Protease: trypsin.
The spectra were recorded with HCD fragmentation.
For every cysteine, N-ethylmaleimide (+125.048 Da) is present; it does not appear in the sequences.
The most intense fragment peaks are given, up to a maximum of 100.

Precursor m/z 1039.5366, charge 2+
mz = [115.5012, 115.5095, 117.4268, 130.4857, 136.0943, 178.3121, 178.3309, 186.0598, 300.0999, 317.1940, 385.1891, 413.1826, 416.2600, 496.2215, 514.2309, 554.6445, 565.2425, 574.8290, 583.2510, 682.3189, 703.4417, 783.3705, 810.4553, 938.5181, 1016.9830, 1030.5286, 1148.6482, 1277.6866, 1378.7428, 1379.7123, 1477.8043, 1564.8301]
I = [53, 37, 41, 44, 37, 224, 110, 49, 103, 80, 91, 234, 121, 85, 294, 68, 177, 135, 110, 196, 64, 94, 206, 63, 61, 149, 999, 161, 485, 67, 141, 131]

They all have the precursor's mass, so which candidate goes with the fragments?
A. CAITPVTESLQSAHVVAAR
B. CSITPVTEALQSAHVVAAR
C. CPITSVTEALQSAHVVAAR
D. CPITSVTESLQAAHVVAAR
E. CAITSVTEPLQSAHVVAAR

Option E. Matches among the b and y ions: 8 for A, 4 for B, 4 for C, 2 for D and 13 for E.

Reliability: 99%
Annotated peaks: 317.19 = y3, 416.26 = y4, 810.46 = y8, 938.52 = y9, 1148.65 = y11, 574.83 = y11++, 1277.69 = y12, 1378.74 = y13, 1477.80 = y14, 1564.83 = y15, 300.10 = b2, 413.18 = b3, 514.23 = b4, 496.22 = b4-H2O, 583.25 = b5-H2O, 682.32 = b6-H2O, 783.37 = b7-H2O, 385.19 = a3, 1030.53 = precursor-H2O++